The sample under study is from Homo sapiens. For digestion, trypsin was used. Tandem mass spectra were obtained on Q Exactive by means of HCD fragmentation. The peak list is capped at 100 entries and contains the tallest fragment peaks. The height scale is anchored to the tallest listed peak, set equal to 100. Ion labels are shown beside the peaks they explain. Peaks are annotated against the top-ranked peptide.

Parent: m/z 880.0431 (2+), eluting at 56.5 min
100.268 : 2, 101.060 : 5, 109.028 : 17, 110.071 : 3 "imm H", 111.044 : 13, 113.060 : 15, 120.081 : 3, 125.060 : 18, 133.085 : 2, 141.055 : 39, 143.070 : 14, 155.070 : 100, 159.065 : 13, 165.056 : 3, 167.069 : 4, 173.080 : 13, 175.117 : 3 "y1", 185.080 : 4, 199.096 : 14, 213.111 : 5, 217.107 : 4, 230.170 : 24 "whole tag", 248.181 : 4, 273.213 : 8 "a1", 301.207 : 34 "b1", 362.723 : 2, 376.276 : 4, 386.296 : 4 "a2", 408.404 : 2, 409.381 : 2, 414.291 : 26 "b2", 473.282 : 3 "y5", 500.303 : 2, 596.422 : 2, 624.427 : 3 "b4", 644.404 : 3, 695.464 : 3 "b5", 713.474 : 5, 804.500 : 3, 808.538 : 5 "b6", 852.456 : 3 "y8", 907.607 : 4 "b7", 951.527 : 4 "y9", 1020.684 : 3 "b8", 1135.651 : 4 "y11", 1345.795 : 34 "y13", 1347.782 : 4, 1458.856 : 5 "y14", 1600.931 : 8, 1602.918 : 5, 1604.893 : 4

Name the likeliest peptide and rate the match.
[TMT6plex]-ALPLALVLHELGAGR
Match probability: 99%

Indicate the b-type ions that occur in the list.
b1, b2, b4, b5, b6, b7 and b8.

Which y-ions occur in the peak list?
y1, y5, y8, y9, y11, y13 and y14.

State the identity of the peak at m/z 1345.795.
m/z: 1345.795 | Ion: y13 | Description: the last 13 residues (PLALVLHELGAGR), charge 1+

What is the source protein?
Thymidine phosphorylase (TYMP, P19971), residues 394 to 408.